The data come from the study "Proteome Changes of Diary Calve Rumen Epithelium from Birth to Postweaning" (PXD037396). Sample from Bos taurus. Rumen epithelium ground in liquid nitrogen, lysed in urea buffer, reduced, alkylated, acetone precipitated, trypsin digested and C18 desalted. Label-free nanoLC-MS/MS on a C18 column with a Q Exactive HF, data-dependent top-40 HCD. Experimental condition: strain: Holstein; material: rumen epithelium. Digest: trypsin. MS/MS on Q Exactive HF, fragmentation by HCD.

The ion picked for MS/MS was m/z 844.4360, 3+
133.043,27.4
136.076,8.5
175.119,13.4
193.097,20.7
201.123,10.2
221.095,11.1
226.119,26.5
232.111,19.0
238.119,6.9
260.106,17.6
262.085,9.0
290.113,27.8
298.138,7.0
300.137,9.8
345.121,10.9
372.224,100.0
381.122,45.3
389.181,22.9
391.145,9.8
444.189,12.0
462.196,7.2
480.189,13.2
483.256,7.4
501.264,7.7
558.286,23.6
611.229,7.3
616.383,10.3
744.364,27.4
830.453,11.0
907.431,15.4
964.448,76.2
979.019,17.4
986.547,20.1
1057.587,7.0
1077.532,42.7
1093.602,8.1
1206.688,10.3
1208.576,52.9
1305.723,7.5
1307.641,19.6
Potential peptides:
1. TC[+57.0215]TVIPEAPQEVLLHPIVEETR | very likely
Modified residues: carbamidomethylation on C2
Calculated monoisotopic mass: 2530.3101 Da
Matched intensity: 19%
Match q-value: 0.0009
Source protein: V-set and immunoglobulin domain containing 10 like (VSIG10L, F1MKV3)
Protein's organism: Bos taurus
Measured neutral mass: 2530.286 Da
Peak assignments: 133.04 -> imm C(cam); 175.12 -> y1; 262.09 -> b2; 298.14 -> internal-PEA; 345.12 -> b3-18; 444.19 -> b4-18; 462.20 -> b4; 830.45 -> y14^2+; 979.02 -> y17^2+; 1093.60 -> y9; 1206.69 -> y10; 1307.64 -> b12-18